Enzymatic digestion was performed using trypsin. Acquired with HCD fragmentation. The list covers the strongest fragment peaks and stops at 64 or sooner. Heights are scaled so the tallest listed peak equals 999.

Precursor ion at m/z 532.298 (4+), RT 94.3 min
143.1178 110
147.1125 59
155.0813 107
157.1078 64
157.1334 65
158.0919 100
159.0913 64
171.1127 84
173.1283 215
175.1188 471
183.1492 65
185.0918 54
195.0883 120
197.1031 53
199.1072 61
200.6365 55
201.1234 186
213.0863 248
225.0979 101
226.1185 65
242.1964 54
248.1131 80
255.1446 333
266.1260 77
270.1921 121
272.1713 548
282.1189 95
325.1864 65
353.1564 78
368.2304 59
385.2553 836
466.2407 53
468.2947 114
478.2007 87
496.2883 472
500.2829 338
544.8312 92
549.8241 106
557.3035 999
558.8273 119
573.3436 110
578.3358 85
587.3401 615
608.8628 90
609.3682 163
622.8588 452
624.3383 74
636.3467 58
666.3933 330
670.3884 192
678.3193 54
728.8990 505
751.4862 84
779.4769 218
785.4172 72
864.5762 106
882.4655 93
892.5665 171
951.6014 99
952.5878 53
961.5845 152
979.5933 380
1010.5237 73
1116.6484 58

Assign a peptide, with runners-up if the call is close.
RLPELGLLSHGAPDLGDLPR, firm, 99%

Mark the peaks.
y5 (557.3035), y3 (385.2553), b11++ (587.3401), y2 (272.1713), b14++ (728.8990), b4 (496.2883), y1 (175.1188), b12++ (622.8588), b9 (979.5933), y4 (500.2829), y2-NH3 (255.1446), b6 (666.3933), internal PD (213.0863), b7 (779.4769), internal LS-CO (173.1283), y6 (670.3884), internal LS (201.1234), b8 (892.5665), b5 (609.3682), b9-H2O (961.5845), b2 (270.1921), internal HG (195.0883), b10++ (558.8273), a4 (468.2947), internal LG-CO (143.1178), b10-H2O++ (549.8241), internal SH (225.0979), y1-NH3 (158.0919), a9 (951.6014), internal SHG (282.1189), y8 (882.4655), b11-H2O++ (578.3358), a7 (751.4862), internal LG (171.1127), internal SHGA (353.1564), internal HGA (266.1260), y10 (1010.5237), y7 (785.4172), b6-NH3++ (325.1864), internal GAP (226.1185), y1-H2O (157.1078), y3-NH3 (368.2304), b10 (1116.6484), a2 (242.1964), internal PD-CO (185.0918), internal SH-CO (197.1031)